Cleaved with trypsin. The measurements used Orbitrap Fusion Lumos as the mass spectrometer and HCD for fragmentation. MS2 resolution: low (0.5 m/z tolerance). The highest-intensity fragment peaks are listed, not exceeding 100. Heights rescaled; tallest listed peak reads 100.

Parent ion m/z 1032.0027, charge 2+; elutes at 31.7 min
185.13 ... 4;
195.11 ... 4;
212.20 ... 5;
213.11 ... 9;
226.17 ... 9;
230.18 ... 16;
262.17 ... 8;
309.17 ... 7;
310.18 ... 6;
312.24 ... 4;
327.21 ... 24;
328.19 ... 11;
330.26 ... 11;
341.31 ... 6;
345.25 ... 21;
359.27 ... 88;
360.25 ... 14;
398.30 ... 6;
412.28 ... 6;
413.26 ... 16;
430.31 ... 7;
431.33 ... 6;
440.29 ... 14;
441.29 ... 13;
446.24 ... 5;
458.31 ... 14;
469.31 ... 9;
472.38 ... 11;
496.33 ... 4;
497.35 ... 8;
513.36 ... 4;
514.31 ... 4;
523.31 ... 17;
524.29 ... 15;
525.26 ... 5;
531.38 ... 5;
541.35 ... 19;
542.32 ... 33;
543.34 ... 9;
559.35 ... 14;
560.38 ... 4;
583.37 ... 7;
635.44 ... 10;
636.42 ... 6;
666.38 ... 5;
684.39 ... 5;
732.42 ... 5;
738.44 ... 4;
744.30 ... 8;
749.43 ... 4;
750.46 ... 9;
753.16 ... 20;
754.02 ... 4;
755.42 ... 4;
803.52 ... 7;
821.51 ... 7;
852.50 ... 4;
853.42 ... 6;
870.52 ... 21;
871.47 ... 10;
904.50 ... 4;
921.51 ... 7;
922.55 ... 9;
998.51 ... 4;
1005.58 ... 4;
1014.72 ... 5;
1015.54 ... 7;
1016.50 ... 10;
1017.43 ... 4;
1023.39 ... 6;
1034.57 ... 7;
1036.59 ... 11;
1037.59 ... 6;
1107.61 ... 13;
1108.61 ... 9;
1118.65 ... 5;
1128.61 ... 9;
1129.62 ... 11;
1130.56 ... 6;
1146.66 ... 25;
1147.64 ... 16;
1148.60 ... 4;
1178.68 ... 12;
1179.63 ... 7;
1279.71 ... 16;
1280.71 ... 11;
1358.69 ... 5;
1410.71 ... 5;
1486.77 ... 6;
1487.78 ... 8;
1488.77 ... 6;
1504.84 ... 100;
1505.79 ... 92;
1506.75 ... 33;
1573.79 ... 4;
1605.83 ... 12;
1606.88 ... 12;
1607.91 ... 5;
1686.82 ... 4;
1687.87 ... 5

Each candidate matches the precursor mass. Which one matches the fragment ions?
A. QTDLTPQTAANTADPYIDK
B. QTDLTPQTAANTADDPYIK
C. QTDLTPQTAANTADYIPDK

C, that is, QTDLTPQTAANTADYIPDK.

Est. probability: 99%
Interpreted peaks: 1504.84 -> y14, 1505.79 -> y14 iso1, 359.27 -> y3, 542.32 -> b5-NH3, 327.21 -> b3-H2O, 345.25 -> b3, 753.16 -> y14^2, 541.35 -> b5-H2O, 230.18 -> b2, 1279.71 -> y12, 360.25 -> y3 iso1, 559.35 -> b5, 440.29 -> b4-H2O, 458.31 -> b4, 1107.61 -> y10, 1605.83 -> y15, 1606.88 -> y15 iso1, 1178.68 -> y11, 1036.59 -> y9, 1280.71 -> y12 iso1, 472.38 -> y4, 635.44 -> y5, 750.46 -> y6, 1108.61 -> y10 iso1, 922.55 -> y8, 213.11 -> b2-NH3, 543.34 -> b5-NH3 iso1, 1487.78 -> y14-NH3, 262.17 -> y2, 821.51 -> y7, 1179.63 -> y11 iso1, 430.31 -> a4, 1486.77 -> y14-H2O, 1037.59 -> y9 iso1, 341.31 -> y3-H2O, 1488.77 -> y14-NH3 iso1, 212.20 -> b2-H2O, 531.38 -> a5, 1410.71 -> b14-H2O, 732.42 -> y6-H2O, 1573.79 -> b15-H2O, 1686.82 -> b16-H2O, 560.38 -> b5 iso1, 904.50 -> y8-H2O